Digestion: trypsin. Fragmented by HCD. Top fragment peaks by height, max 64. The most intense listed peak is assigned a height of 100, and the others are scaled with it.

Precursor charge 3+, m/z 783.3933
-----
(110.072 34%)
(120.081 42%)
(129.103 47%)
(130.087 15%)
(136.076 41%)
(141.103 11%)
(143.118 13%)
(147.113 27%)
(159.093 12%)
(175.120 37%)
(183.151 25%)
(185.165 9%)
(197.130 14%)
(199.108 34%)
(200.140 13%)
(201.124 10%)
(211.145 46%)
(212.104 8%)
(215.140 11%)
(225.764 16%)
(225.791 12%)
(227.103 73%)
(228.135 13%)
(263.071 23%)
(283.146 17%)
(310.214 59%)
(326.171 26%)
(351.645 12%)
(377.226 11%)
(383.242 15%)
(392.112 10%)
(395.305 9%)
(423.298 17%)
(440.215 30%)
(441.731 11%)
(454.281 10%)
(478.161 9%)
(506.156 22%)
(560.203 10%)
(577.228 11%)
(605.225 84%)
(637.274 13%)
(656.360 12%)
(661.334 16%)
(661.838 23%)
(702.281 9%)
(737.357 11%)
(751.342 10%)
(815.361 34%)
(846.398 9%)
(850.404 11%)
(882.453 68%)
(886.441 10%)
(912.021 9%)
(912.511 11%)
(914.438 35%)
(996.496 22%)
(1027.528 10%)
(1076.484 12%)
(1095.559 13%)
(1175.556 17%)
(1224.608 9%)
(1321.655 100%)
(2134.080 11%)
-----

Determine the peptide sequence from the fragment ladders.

With a charge of 3+, the precursor at m/z 783.3933 amounts to 2347.158 Da as a neutral molecule.

Reading the y ions from the C-terminus, with water plus a proton (19.018) as the start:
y1 147.113: +128.095 = K
y3 383.242: +236.129 = a gap that fits H + V (order open)
y4 454.281: +71.039 = A
y6 656.360: +202.079 = a gap that fits A + M, or C + V, or T + T (order open)
y8 882.453: +226.093 = a gap that fits E + P (order open)
y9 996.496: +114.043 = N
y10 1095.559: +99.063 = V
y11 1224.608: +129.049 = E
y12 1321.655: +97.047 = P
Remainder from the last y ion to MH+: 1026.51 = a gap of unknown composition

b ions in order from the N-terminus, measured from a proton (1.007):
b2 263.071: +262.064 = a gap that fits D + M(+15.99), or M + M (order open)
b3 392.112: +129.041 = E
b4 506.156: +114.044 = N
b5 605.225: +99.069 = V
b6 702.281: +97.056 = P
b7 815.361: +113.080 = L/I
b8 914.438: +99.077 = V
b9 1027.528: +113.090 = L/I

From these steps alone: {262.064}ENVPLVLPEVN{226.093}{202.079}A{236.129}K. Any L could be I.

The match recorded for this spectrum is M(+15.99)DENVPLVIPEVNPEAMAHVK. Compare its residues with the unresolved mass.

- M(+15.99)D: calculated 262.062, observed 262.064
- PE: calculated 226.095, observed 226.093
- AM: calculated 202.078, observed 202.079
- HV: calculated 236.127, observed 236.129
Its calculated mass is 2347.155 Da, and the precursor gives 2347.158.

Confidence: very strong, 99%
Annotation: 1321.66 = y(12), 605.23 = b(5), 227.10 = PE internal, 882.45 = y(8), 310.21 = VPL internal, 129.10 = y(1)-H2O, 211.15 = PL internal, 914.44 = b(8), 199.11 = PE-CO internal, 815.36 = b(7), 110.07 = immonium H, 440.22 = ENVP internal, 147.11 = y(1), 326.17 = PEV internal, 183.15 = PL-CO internal, 263.07 = b(2), 661.84 = y(12)(2+) 13C, 996.50 = y(9), 506.16 = b(4), 423.30 = PLVI internal, 661.33 = y(12)(2+), 130.09 = y(1)-NH3, 383.24 = y(3), 197.13 = VP internal, 637.27 = PEAMAH internal, 1095.56 = y(10), 656.36 = y(6), 441.73 = y(8)(2+), 577.23 = a(5), 886.44 = a(8), 1027.53 = b(9), 392.11 = b(3), 454.28 = y(4), 702.28 = b(6), 1224.61 = y(11), 478.16 = a(4), 212.10 = NP internal